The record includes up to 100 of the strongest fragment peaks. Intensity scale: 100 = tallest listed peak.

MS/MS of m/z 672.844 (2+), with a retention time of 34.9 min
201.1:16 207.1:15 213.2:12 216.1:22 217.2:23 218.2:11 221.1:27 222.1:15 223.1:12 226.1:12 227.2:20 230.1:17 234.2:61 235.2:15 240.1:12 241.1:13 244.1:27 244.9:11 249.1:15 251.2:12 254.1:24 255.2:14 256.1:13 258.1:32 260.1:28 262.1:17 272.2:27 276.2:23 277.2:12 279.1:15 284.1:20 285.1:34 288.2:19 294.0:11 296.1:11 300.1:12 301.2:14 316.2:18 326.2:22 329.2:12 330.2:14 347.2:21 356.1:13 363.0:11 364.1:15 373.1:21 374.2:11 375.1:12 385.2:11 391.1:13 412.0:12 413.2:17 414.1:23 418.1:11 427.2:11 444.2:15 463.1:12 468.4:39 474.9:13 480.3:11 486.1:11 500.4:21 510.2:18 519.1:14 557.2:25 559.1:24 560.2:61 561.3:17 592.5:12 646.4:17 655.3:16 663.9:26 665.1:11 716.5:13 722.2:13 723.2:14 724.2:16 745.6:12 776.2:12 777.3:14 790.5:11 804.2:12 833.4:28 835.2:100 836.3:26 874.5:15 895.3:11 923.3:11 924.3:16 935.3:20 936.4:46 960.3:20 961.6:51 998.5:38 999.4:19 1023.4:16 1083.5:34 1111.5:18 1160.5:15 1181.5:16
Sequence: TRDAIYDYLSK
Conf.: 99%
Theoretical neutral mass: 1343.6721 Da
Share of listed intensity explained: 25%
Cleavages seen: 7 of 10
From protein: Rifampicin phosphotransferase (rph, O34309)
Protein's organism: Bacillus subtilis
Observed mass: 1343.673 Da
Order taken from the database: T1-R2, Y6-D7, S10-K11
Peak assignments: 835.2 b7+ | 234.2 y2+ | 998.5 b8+ | 258.1 b2+ | 663.9 prec-H2O++ | 836.3 b7+ M+1 | 557.2 b5+ | 373.1 b3+ | 347.2 y3+ | 999.4 b8+ M+1 | 510.2 y4+ | 1111.5 b9+ | 230.1 a2+ | 444.2 b4+ | 356.1 b3-NH3+ | 241.1 b2-NH3+ | 240.1 b2-H2O+ | 427.2 b4-NH3+

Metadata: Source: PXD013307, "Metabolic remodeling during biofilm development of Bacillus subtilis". The sample was taken from Bacillus subtilis subsp. subtilis NCIB 3610 = ATCC 6051 = DSM 10. Digestion enzyme: trypsin. Ions fragmented via HCD. MS2 resolution: low (0.5 m/z tolerance).